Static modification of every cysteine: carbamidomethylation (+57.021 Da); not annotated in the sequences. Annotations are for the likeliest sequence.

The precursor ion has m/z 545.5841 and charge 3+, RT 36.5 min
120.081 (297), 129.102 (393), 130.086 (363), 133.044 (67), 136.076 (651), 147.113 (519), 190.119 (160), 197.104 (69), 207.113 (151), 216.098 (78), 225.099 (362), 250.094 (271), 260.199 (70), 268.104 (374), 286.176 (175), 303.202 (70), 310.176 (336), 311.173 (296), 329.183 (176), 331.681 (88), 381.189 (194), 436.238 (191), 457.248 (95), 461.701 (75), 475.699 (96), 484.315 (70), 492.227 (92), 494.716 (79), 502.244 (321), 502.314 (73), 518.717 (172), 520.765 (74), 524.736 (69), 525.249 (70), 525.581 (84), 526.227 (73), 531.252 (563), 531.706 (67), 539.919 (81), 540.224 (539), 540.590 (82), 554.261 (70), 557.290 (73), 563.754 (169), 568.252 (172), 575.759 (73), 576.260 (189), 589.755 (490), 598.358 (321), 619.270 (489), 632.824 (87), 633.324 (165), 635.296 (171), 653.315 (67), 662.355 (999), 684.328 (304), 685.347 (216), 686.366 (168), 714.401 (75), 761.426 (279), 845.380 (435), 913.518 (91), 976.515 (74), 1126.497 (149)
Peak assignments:
147.113: y1
310.176: y2
457.248: y3
845.380: y6
1126.497: y9
563.754: y9++
684.328: y11++
268.104: b2
381.189: b3
475.699: b8++
540.224: b9++
589.755: b10++
129.102: y1-H2O
130.086: y1-NH3
619.270: y10-NH3++
250.094: b2-H2O
492.227: b4-NH3
635.296: b6-H2O
531.706: b9-NH3++
197.104: int SH-CO
225.099: int SH
120.081: F immonium
133.044: C(cam) immonium
136.076: Y immonium
Putative IDs: {"(carb)-SHIQGSHCEVFYK": "near certain, 99%"}
Modified residues: carbamylation on the N-terminus
Elemental formula: C71H103N21O22S
Matched intensity: 52%
Source protein: Zinc finger protein 532 (ZNF532, Q9HCE3)
Residues: 859-871
Taxon: Homo sapiens
Order taken from the database: S1-H2, G5-H7

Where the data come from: The origin of the sample is Homo sapiens. Protein digestion was performed with trypsin. Spectra were acquired by HCD fragmentation.